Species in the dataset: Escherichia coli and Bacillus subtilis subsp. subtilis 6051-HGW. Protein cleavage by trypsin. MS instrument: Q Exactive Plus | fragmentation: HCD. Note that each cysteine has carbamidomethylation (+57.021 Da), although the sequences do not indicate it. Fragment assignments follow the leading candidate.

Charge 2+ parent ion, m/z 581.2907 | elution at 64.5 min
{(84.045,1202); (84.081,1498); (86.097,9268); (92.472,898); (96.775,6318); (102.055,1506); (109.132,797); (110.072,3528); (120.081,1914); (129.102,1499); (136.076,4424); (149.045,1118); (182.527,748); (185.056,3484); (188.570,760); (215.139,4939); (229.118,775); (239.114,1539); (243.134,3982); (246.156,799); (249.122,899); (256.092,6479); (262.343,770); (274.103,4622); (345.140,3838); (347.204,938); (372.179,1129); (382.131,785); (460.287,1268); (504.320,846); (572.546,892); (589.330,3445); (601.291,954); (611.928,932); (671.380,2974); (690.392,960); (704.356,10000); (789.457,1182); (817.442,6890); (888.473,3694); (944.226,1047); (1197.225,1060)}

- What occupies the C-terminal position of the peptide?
  Arginine, written R.

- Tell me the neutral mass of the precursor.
  1160.567 Da, the result of (m/z minus 1.00728) times 2.

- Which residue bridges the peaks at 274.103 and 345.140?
  Peak-to-peak difference 71.037; matches alanine (A), residue mass 71.037.

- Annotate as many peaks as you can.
  m/z 246.156: y(2) +AR
m/z 347.204: y(3) +T
m/z 460.287: y(4) +I
m/z 589.330: y(5) +E
m/z 704.356: y(6) +D
m/z 817.442: y(7) +I
m/z 888.473: y(8) +A
m/z 274.103: b(3) +DSA
m/z 345.140: b(4) +A
m/z 185.056: b(2)-H2O
m/z 256.092: b(3)-H2O
m/z 215.139: int(IT)
m/z 229.118: int(ID)
m/z 243.134: int(EI)
m/z 84.045: imm. E-H2O
m/z 86.097: imm. L/I
m/z 102.055: imm. E

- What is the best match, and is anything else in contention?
  DSAAIDEITAR (confidence 99%)

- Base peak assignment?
  The annotation at m/z 704.356 is y(6), which stands for the last 6 residues (DEITAR), charge 1+.

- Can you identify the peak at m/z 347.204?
  The m/z 347.204 peak is y(3), meaning the last 3 residues (TAR), charge 1+.

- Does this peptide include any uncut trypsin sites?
  There are none.

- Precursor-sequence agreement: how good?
  The m/z should be 581.2909 in theory, so the error is -0.4 ppm.